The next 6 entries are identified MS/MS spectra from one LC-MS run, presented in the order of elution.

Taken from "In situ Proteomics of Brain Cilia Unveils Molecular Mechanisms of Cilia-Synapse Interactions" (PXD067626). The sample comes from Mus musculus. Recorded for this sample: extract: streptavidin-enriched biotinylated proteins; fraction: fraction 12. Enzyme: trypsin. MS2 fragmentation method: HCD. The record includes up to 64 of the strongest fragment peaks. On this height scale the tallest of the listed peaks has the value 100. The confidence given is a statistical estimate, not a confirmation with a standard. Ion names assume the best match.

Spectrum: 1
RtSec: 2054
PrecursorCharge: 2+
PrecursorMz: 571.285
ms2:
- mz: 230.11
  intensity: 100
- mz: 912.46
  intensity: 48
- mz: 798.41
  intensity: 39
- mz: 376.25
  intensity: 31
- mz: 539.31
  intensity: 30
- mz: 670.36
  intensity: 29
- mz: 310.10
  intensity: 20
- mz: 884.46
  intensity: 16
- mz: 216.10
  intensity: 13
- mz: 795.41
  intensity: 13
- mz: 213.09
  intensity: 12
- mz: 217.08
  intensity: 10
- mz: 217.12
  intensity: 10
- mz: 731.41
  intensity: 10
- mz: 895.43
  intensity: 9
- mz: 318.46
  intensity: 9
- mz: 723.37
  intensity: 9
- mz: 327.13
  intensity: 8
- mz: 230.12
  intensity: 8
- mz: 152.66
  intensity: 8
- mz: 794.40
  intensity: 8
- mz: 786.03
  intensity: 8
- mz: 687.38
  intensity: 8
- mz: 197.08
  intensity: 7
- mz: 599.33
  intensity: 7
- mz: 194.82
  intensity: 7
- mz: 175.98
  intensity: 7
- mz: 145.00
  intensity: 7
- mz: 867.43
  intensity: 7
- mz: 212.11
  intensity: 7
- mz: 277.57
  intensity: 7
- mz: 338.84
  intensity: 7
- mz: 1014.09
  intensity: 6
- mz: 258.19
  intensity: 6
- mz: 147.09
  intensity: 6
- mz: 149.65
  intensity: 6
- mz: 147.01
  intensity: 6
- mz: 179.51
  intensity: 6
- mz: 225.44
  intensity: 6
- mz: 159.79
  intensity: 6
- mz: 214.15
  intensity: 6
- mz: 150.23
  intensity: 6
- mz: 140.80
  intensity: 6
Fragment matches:
mz,ion
230.11,y(2) +PN
376.25,b(1) +(+304.21)-A
539.31,b(2) +Y
670.36,b(3) +M
798.41,b(4) +Q
912.46,b(5) +N
213.09,y(2)-NH3
327.13,y(3)-NH3
895.43,b(5)-NH3
884.46,a(5)
Hits:
1) (+304.21)-AYMQNPN	very likely, 95%

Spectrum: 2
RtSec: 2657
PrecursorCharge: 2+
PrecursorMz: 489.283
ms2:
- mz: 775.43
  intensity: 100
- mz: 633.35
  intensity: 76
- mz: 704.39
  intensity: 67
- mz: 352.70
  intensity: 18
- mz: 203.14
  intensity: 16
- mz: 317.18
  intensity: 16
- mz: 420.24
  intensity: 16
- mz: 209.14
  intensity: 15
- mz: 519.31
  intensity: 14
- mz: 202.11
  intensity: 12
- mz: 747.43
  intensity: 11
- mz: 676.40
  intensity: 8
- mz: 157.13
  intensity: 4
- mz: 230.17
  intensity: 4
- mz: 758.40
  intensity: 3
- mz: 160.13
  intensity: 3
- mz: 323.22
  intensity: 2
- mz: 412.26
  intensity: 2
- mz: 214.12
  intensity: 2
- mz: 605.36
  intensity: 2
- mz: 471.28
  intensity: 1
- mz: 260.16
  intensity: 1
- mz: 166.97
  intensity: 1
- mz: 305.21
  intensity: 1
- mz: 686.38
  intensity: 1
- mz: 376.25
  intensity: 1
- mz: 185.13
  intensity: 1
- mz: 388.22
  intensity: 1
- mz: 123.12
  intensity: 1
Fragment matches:
mz,ion
203.14,y(2) +IA
420.24,b(1) +(+304.21)-D
519.31,b(2) +V
633.35,b(3) +N
704.39,b(4) +A
775.43,b(5) +A
185.13,y(2)-H2O
686.38,b(4)-H2O
758.40,b(5)-NH3
605.36,a(3)
676.40,a(4)
747.43,a(5)
214.12,internal VN
305.21,intact tag
Hits:
1) (+304.21)-DVNAAIA	near certain, 98%

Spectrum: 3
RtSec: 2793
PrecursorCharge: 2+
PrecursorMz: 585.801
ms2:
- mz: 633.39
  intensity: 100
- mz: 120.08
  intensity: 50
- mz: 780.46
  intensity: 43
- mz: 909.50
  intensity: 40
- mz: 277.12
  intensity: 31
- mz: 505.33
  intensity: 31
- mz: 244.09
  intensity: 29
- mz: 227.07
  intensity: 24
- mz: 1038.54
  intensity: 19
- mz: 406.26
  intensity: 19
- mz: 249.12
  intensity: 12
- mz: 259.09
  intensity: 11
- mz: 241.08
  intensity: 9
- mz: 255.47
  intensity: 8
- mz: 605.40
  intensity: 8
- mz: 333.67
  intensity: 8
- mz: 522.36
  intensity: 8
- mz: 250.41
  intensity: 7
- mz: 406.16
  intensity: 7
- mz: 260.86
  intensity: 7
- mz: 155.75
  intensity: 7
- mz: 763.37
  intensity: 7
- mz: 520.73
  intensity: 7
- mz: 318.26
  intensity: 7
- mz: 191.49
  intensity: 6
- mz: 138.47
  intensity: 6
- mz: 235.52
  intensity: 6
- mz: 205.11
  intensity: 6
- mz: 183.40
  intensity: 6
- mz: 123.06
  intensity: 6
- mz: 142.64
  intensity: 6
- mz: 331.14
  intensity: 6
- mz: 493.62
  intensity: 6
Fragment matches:
mz,ion
406.26,b(1) +(+304.21)-T
505.33,b(2) +V
633.39,b(3) +Q
780.46,b(4) +F
909.50,b(5) +E
1038.54,b(6) +E
244.09,y(2)-H2O
605.40,a(3)
241.08,internal EE-H2O
249.12,internal FE-CO
259.09,internal EE
277.12,internal FE
406.16,internal FEE
120.08,immonium F
Hits:
1) (+304.21)-TVQFEEN	near certain, 98%
Taxon: Mus musculus

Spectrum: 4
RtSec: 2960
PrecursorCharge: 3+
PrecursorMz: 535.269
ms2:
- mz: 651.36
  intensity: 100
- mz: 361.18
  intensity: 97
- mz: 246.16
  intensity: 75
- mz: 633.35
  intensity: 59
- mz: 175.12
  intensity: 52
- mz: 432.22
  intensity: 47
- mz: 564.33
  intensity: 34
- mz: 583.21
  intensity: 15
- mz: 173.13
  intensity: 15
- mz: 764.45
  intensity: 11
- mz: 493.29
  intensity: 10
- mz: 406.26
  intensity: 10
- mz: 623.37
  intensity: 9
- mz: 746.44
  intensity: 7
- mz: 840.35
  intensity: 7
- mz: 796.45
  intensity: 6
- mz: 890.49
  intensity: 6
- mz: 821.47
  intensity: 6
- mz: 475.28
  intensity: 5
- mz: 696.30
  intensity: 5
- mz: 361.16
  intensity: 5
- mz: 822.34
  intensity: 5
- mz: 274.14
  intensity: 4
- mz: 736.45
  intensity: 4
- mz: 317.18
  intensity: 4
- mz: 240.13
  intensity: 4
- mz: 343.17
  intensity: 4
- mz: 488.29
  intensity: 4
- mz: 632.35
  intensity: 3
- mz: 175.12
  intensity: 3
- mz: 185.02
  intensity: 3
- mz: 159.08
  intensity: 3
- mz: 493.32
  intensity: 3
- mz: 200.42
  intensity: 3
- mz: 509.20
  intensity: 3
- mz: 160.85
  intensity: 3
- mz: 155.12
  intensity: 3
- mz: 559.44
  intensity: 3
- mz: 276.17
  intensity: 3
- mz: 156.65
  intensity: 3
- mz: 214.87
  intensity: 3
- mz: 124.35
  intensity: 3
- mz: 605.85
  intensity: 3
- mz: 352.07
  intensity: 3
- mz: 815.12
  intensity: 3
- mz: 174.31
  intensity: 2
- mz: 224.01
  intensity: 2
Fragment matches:
mz,ion
175.12,y(1) +R
246.16,y(2) +A
361.18,y(3) +D
432.22,y(4) +A
583.21,y(5) +C(+47.98)
696.30,y(6) +L
840.35,y(8) +GS
406.26,b(1) +(+304.21)-T
493.29,b(2) +S
564.33,b(3) +A
651.36,b(4) +S
764.45,b(5) +I
821.47,b(6) +G
343.17,y(3)-H2O
822.34,y(8)-H2O
475.28,b(2)-H2O
633.35,b(4)-H2O
746.44,b(5)-H2O
890.49,b(7)-H2O
623.37,a(4)
736.45,a(5)
159.08,internal SA
Hits:
1) (+304.21)-TSASIGSLC(+47.98)ADAR	very likely, 90%
Taxon: Mus musculus

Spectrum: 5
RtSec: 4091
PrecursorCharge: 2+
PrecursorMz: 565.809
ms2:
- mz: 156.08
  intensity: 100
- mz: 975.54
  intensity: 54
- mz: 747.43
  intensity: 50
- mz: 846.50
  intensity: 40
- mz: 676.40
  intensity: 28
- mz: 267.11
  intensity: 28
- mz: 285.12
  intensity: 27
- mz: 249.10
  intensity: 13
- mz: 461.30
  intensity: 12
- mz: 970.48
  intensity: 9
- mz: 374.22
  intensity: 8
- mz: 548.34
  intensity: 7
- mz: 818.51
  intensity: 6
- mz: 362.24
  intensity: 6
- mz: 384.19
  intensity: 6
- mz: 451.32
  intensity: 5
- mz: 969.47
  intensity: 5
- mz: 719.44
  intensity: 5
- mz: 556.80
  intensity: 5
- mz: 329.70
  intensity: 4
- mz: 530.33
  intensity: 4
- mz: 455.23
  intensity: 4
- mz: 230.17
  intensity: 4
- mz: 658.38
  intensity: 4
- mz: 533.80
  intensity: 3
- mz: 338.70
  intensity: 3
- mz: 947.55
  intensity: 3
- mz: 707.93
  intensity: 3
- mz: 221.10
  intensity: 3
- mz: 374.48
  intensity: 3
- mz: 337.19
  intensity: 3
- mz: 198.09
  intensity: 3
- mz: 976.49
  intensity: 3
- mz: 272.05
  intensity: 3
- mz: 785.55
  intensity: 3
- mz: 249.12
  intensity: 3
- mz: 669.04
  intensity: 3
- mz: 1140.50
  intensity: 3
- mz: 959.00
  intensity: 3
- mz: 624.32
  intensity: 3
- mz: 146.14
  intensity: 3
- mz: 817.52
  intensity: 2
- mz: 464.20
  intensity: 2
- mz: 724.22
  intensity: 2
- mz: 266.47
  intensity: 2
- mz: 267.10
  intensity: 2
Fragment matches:
mz,ion
156.08,y(1) +H
285.12,y(2) +E
384.19,y(3) +V
455.23,y(4) +A
362.24,b(1) +(+304.21)-G
461.30,b(2) +V
548.34,b(3) +S
676.40,b(4) +Q
747.43,b(5) +A
846.50,b(6) +V
975.54,b(7) +E
267.11,y(2)-H2O
530.33,b(3)-H2O
658.38,b(4)-H2O
719.44,a(5)
818.51,a(6)
947.55,a(7)
556.80,precursor-H2O²⁺
Hits:
1) (+304.21)-GVSQAVEH	near certain, 99%

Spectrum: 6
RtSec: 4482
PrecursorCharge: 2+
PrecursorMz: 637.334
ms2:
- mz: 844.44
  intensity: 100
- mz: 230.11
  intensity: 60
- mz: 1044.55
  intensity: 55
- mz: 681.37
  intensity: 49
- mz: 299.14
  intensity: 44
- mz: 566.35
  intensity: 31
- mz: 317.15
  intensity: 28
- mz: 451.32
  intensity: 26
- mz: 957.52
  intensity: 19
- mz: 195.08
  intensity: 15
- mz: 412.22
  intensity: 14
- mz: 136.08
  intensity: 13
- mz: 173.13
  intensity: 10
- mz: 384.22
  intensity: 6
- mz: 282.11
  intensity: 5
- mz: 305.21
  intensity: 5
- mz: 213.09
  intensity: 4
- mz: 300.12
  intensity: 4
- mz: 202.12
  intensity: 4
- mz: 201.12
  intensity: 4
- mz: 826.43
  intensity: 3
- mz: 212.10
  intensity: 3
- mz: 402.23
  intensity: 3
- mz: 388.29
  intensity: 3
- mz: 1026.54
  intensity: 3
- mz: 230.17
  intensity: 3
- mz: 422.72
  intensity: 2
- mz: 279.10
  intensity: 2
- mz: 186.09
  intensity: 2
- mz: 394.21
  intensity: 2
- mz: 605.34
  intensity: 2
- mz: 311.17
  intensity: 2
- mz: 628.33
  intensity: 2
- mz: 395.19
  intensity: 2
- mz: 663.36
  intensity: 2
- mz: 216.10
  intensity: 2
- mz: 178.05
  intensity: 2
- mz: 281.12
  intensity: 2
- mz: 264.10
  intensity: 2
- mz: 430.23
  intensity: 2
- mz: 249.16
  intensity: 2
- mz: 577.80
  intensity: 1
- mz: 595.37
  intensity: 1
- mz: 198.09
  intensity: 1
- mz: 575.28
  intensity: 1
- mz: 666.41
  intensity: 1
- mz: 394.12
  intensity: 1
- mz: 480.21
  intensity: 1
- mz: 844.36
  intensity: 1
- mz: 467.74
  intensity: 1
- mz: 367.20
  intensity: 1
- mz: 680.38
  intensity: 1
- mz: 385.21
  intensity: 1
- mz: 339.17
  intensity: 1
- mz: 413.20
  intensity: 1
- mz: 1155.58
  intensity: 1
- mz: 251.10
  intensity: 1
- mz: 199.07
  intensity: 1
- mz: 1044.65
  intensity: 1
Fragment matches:
mz,ion
451.32,y(1) +K(+304.21)
566.35,y(2) +D
681.37,y(3) +D
844.44,y(4) +Y
422.72,y(4)²⁺
957.52,y(5) +I
1044.55,y(6) +S
230.11,b(2) +TQ
317.15,b(3) +S
430.23,b(4) +I
663.36,y(3)-H2O
826.43,y(4)-H2O
1026.54,y(6)-H2O
1155.58,y(7)-NH3
577.80,y(7)-H2O²⁺
212.10,b(2)-H2O
213.09,b(2)-NH3
299.14,b(3)-H2O
300.12,b(3)-NH3
412.22,b(4)-H2O
413.20,b(4)-NH3
575.28,b(5)-H2O
202.12,a(2)
402.23,a(4)
628.33,precursor-H2O²⁺
173.13,internal SI-CO
198.09,internal QS-H2O
201.12,internal SI
216.10,internal QS
251.10,internal YD-CO
279.10,internal YD
394.12,internal YDD
136.08,immonium Y
305.21,intact tag
Hits:
1) TQSIYDDK(+304.21)	near certain, 99%